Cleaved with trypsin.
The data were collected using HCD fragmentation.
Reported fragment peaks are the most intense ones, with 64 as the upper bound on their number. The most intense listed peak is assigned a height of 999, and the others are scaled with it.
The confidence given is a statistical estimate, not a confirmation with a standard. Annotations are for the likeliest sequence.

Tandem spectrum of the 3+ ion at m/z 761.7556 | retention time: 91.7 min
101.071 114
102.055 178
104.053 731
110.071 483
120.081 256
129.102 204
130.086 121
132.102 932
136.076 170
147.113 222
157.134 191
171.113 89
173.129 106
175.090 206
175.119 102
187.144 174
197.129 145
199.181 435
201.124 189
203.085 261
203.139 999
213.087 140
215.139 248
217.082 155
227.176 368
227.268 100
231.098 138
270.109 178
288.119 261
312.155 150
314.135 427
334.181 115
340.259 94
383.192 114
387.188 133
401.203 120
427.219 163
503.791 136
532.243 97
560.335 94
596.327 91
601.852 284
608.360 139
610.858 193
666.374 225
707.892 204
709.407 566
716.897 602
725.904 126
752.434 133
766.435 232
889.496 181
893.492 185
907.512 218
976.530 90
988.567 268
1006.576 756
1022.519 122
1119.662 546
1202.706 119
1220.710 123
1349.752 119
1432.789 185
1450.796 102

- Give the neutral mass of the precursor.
  It comes to 2282.245 Da, via (m/z − 1.00728) × 3.

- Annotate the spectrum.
  132.102 = y1, 203.139 = y2, 334.181 = y3, 227.176 = b2, 340.259 = b3, 608.360 = b5, 709.407 = b6, 907.512 = b8, 1006.576 = b9, 503.791 = b9 2+, 1119.662 = b10, 560.335 = b10 2+, 1220.710 = b11, 610.858 = b11 2+, 1349.752 = b12, 1450.796 = b13, 725.904 = b13 2+, 889.496 = b8-H2O, 988.567 = b9-H2O, 1202.706 = b11-H2O, 601.852 = b11-H2O 2+, 666.374 = b12-H2O 2+, 1432.789 = b13-H2O, 716.897 = b13-H2O 2+, 766.435 = b14-H2O 2+, 199.181 = a2, 171.113 = VA internal, 173.129 = TV-CO internal, 175.090 = MA-CO internal, 187.144 = LT-CO internal, 197.129 = LT-H2O internal, 201.124 = TV internal, 203.085 = MA internal, 213.087 = TE-H2O internal, 215.139 = LT internal, 217.082 = DT internal, 231.098 = TE internal, 270.109 = ADT-H2O internal, 288.119 = ADT internal, 387.188 = TVAD internal, 401.203 = ETVA internal, 102.055 = imm E, 104.053 = imm M, 110.071 = imm H

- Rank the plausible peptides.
  * ILLMHTPTVLTETVADTLMAL (0.90)

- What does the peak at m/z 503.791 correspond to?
  The ion b9 2+ gives the peak at m/z 503.791; it corresponds to the first 9 residues (ILLMHTPTV), charge 2+.

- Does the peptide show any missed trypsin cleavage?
  No site was missed.

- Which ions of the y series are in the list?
  y1, y2 and y3.

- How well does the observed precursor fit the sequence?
  That is an error of +8.0 ppm, since the calculated m/z is 761.7495.